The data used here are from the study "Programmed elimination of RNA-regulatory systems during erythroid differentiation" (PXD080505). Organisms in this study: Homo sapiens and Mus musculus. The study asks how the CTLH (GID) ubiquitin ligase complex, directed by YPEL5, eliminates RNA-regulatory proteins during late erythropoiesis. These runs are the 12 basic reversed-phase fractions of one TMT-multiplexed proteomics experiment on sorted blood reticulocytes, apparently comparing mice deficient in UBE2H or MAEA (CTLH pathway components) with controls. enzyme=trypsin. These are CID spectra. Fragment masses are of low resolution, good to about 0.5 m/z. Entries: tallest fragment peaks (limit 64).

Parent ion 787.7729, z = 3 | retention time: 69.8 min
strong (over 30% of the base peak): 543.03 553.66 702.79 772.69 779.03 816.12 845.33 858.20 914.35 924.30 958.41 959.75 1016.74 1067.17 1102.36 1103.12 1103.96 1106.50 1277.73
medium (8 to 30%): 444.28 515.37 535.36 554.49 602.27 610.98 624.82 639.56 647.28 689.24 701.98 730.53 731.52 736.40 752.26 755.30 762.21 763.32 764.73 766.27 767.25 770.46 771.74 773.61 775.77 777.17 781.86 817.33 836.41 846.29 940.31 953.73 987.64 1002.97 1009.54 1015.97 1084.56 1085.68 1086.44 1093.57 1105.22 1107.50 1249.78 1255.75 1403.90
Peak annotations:
647.28: y(4)
1009.54: y(8)
1106.50: y(9)
553.66: y(9)++
702.79: y(12)++
816.12: y(14)++
924.30: y(16)++
959.75: y(17)++
1015.97: y(18)++
444.28: b(2)
515.37: b(3)
602.27: b(4)
731.52: b(5)
845.33: b(6)
958.41: b(7)
1255.75: b(10)
858.20: b(15)++
914.35: b(16)++
781.86: parent-H2O+++
846.29: b(6) M+1
1107.50: y(9) M+1
Proposed sequence: (tmt)-TLASENIPSLPPGGELASK(tmt) with a sodium ion in place of a proton (+21.982 Da) (unlocalised)
Confidence: fairly confident, 90%
Neutral mass: 2360.297 Da